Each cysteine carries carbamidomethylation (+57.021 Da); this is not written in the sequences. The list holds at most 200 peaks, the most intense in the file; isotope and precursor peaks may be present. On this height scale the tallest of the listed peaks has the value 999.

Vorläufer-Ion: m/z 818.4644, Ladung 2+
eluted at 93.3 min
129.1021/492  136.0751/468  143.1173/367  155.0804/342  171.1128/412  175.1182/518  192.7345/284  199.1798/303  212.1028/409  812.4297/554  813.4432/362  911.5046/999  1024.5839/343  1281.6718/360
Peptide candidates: {"VAIADAALVAAASLSHR": "90%"}
Calculated mass: 1634.9104 Da | Precursor error: +2.3 ppm | Bonds covered: 6 of 16 | Measured neutral mass: 1634.914 Da | Residues whose order the peaks leave open: V1-A2, I3-A4, D5-A7, A10-H16
Fragment annotation:
143.1173 → a2
171.1128 → b2
175.1182 → y1
812.4297 → y8
911.5046 → y9
1024.5839 → y10
1281.6718 → y13

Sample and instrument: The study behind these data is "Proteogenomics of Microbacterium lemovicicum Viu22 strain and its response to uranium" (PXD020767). The sample comes from Microbacterium sp. LEw-1055. Sample details: strain: Viu22. Digested with trypsin. The spectra were recorded on Q Exactive HF.